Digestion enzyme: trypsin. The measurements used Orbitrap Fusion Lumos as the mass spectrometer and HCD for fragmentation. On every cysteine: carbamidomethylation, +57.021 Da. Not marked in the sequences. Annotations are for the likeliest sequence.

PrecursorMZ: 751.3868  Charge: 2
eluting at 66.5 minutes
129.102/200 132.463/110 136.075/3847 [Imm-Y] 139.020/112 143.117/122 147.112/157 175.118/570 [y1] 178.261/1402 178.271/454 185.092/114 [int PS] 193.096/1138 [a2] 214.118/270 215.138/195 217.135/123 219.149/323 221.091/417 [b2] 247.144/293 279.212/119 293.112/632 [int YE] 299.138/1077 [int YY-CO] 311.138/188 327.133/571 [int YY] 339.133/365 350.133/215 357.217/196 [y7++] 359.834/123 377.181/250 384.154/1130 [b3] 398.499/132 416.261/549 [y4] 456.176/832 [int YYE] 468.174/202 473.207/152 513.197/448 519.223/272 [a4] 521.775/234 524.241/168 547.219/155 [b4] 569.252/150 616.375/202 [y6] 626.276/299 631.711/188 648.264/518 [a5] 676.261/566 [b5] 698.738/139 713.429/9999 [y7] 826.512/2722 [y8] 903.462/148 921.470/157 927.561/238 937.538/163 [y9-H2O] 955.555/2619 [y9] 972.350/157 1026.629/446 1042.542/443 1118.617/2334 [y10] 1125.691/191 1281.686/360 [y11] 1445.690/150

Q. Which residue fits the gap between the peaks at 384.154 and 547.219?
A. Between the peaks lies a gap of 163.065, matching tyrosine (Y), for which the residue mass is 163.063.

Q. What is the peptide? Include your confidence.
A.
1. GYYYEIPSIGAIR - confident
Probably mixed in: VNYVVQEAIVVIR (2+), giving 214.12 is b2, 377.18 is b3, 927.56 is y8, 1026.63 is y9, 1125.69 is y10